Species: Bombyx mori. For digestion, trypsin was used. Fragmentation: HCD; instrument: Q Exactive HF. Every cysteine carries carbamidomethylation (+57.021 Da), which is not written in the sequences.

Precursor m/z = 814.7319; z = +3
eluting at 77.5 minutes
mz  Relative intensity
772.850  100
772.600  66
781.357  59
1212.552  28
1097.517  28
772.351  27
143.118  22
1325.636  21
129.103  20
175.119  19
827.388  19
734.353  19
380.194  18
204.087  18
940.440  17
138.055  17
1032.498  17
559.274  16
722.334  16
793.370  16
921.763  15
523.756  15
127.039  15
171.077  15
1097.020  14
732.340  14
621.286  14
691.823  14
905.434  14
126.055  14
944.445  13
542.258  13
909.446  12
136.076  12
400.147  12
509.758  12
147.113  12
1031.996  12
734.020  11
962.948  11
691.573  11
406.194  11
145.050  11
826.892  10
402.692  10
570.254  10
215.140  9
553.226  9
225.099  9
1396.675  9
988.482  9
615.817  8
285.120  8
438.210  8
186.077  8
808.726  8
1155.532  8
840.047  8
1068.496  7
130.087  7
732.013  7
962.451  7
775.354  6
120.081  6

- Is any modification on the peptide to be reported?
  No reportable modification.

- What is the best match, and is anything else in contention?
  LEHSGLGTNHALGSQFATSQGSDK
Conf.: 99%

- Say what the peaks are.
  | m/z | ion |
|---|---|
| 147.113 | y1 |
| 406.194 | y4 |
| 621.286 | y6 |
| 722.334 | y7 |
| 793.370 | y8 |
| 940.440 | y9 |
| 1068.496 | y10 |
| 1155.532 | y11 |
| 1212.552 | y12 |
| 1325.636 | y13 |
| 1396.675 | y14 |
| 988.482 | y20²⁺ |
| 1031.996 | y21²⁺ |
| 734.020 | y22³⁺ |
| 380.194 | b3 |
| 909.446 | b9 |
| 523.756 | b10²⁺ |
| 559.274 | b11²⁺ |
| 615.817 | b12²⁺ |
| 129.103 | y1-H2O |
| 130.087 | y1-NH3 |
| 775.354 | y8-H2O |
| 215.140 | a2 |
| 808.726 | p-H2O³⁺ |
| 120.081 | Imm-F |
| 734.353 | y22³⁺ 13C |
| 1032.498 | y21²⁺ 13C |